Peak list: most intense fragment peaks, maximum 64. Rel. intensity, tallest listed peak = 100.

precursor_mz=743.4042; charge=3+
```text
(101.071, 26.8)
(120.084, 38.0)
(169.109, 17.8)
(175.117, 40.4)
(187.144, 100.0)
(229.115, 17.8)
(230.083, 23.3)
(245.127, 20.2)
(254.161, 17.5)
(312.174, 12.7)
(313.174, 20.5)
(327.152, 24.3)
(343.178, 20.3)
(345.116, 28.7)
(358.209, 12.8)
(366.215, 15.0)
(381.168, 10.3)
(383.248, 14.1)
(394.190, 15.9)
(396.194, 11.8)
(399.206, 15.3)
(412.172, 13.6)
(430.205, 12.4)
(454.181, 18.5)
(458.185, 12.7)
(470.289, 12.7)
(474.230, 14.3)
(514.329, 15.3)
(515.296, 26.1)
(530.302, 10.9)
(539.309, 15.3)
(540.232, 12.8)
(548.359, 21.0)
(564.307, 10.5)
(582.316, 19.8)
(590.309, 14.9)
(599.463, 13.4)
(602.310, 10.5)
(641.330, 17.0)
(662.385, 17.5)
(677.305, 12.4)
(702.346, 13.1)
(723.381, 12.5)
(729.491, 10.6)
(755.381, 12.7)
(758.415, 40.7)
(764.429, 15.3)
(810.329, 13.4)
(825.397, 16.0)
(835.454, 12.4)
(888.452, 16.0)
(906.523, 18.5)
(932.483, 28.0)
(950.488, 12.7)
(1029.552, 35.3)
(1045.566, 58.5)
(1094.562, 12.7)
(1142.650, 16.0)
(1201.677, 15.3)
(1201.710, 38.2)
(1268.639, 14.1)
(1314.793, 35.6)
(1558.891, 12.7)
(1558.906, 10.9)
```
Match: AIQAAPAGSTFAIGTEINLVQR (possible, 55%)
Precursor neutral mass: 2227.191 Da
Peaks accounted for: 175.12 y1, 1029.55 y9, 101.07 Q immonium, 515.30 y9^2+, 1142.65 y10, 366.22 b4-H2O

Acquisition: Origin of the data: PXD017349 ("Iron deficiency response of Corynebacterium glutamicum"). Material from Corynebacterium glutamicum ATCC 13032 was analysed. Cells disrupted by bead beating; soluble proteins digested in solution with trypsin; ultrafiltered through a 10 kDa filter; nanoLC-MS/MS shotgun (DDA) and SWATH-MS on a TripleTOF 6600. Recorded for this sample: strain: ATCC 13032; genotype: wild type; material: cells; medium: glucose minimal medium; time: late exponential phase; treatment: regular iron; dose: 36 µM iron. Protease used: trypsin. The data come from TripleTOF 6600.